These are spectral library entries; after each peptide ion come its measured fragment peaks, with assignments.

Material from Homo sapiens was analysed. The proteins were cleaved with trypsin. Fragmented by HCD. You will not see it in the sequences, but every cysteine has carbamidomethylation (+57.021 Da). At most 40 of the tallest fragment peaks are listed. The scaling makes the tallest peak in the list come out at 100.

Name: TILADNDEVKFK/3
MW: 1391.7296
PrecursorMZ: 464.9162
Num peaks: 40
129.102 11 y1-H2O
130.086 3 y1-NH3
142.123 5
143.117 4
147.113 5 y1
157.133 14 internal LA-CO
185.128 11 internal LA
187.071 3 internal AD
187.144 100 a2
199.180 3
215.139 19 b2
217.082 3
230.077 2 internal DN
272.171 2
294.180 11 y2
300.154 4 internal LAD
361.026 7
422.276 8 y3
431.086 4
434.699 3
440.230 5 y7++
443.702 6
456.713 2
474.148 2 internal DNDE
497.744 12 y8++
521.343 7 y4
524.754 3 y9-NH3++
533.262 23 y9++
581.296 3 y10-NH3++
589.805 23 y10++
601.332 4
650.383 7 y5
680.368 3
765.414 7 y6
848.379 3
862.443 3
879.455 10 y7
977.461 4 y8-NH3
994.482 23 y8
1065.519 12 y9
Confidence: high

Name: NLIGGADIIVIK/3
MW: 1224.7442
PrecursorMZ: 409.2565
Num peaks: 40
129.103 11 y1-H2O
130.087 13 y1-NH3
147.113 44 y1
155.119 4
171.113 6 internal IG
183.114 8
185.166 17 internal IV-CO
199.181 8 internal LI-CO
200.140 61 a2
201.124 17 internal DI-CO
213.160 22 internal IV
227.177 7 internal LI
228.135 45 b2
229.119 7 internal DI
236.679 15 y4++
242.188 5 y2-H2O
260.198 43 y2
293.222 7 y5++
301.115 11 internal GGAD
326.245 6 internal IIV
341.219 43 b3
359.266 76 y3
398.241 4 b4
414.200 23
438.237 6 b5-NH3
455.263 7 b5
472.351 100 y4
481.279 11
509.274 8 b6-NH3
526.300 7 b6
527.292 5
537.269 5
585.435 19 y5
624.309 7
641.326 33 b7
700.462 18 y6
737.382 6 b8-NH3
754.412 7 b8
828.523 4 y8
885.543 13 y9
Confidence: high